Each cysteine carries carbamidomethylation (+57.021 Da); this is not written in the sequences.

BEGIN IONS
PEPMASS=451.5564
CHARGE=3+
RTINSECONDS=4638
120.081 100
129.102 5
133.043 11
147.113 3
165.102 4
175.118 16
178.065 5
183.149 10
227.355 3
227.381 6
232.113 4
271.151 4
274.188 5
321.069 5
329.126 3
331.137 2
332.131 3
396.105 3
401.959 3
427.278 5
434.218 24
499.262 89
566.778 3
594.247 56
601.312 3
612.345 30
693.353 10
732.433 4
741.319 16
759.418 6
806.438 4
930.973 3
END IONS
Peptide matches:
#1 NRLDIFCCVR	99%
Chemical formula: C56H93N19O16S2
Calculated mass: 1351.6489 Da
Precursor error: -1.1 ppm
Explained intensity: 81%
Protein: NPC intracellular cholesterol transporter 1 (NPC1, O15118)
Residues the ladder does not order: N1-R2, L3-D4
Annotated peaks: 120.081 is immonium F; 133.043 is immonium C(cam); 175.118 is y1; 271.151 is b2; 274.188 is y2; 321.069 is int. CC; 434.218 is y3; 499.262 is b4; 594.247 is y4; 612.345 is b5; 741.319 is y5; 759.418 is b6

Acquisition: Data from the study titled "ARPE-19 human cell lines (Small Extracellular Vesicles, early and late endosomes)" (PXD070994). Taxonomy: Homo sapiens. The sample: strain: ARPE-19; material: late endosomes; genotype: wild type. The proteins were cleaved with trypsin. Mass spectrometer: Q Exactive HF.